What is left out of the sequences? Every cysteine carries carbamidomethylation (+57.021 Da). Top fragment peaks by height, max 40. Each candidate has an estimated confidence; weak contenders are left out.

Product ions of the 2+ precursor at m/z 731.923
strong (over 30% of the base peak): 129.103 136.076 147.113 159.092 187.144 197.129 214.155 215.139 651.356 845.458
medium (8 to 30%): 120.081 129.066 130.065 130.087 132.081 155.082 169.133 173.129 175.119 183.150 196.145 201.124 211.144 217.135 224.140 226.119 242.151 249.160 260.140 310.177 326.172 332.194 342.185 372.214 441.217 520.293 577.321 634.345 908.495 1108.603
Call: QLISIKEPIMYK
Confidence in the match: very strong
Runners-up: n/a
Modified residues: none; Calculated mass: 1461.8265 Da; Intensity explained: 45%; Organism: Treponema denticola; Residues the ladder does not order: Q1-L2, S4-I5, K6-E7, P8-I9
Labelled peaks:
y1-H2O	129.10
y1-NH3	130.09
imm. Y	136.08
y1	147.11
a2	214.16
b2-H2O	224.14
b2	242.15
y2	310.18
int(PIM)	342.19
y3	441.22
y5	651.36
y7	908.50
y9	1108.60

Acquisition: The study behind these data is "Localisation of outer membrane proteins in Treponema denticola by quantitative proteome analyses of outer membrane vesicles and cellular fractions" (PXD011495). The analysed material came from Treponema denticola ATCC 35405. Conditions of this sample: strain: ATCC 35405. Cleaved with trypsin. Spectra were recorded on Q Exactive using HCD fragmentation.